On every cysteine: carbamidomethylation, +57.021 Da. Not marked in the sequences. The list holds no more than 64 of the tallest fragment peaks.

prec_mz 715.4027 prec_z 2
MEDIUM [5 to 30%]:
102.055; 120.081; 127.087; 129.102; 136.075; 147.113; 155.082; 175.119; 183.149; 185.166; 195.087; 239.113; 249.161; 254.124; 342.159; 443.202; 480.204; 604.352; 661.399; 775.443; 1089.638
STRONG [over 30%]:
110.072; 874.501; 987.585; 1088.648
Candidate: FGHTLVNPLLYR 99%
Chemical formula: C68H104N18O16
Monoisotopic mass: 1428.7878 Da
Precursor mass error: +2.2 ppm
From protein: Peroxidasin homolog (PXDN, Q92626)
Residues: 1072-1083
Species: Homo sapiens
Order not fixed by the main ion series: F1-H3, P8-Y11
Annotation: y1 175.119 | y5 661.399 | y6 775.443 | y7 874.501 | y8 987.585 | y9 1088.648 | b3 342.159 | b4 443.202 | y10-H2O++ 604.352 | int GH 195.087 | int HT 239.113 | Imm-H 110.072 | Imm-F 120.081 | Imm-Y 136.075

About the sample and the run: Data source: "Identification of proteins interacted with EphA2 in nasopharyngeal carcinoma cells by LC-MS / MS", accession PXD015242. The sample analysed here came from Homo sapiens. Sample details: strain: 5-8F nasopharyngeal carcinoma cell line; material: cell lysate; health: nasopharyngeal carcinoma; extract: anti-EphA2 co-immunoprecipitate, SDS-PAGE in-gel tryptic digest. The digestion used trypsin. These are HCD spectra acquired on Q Exactive.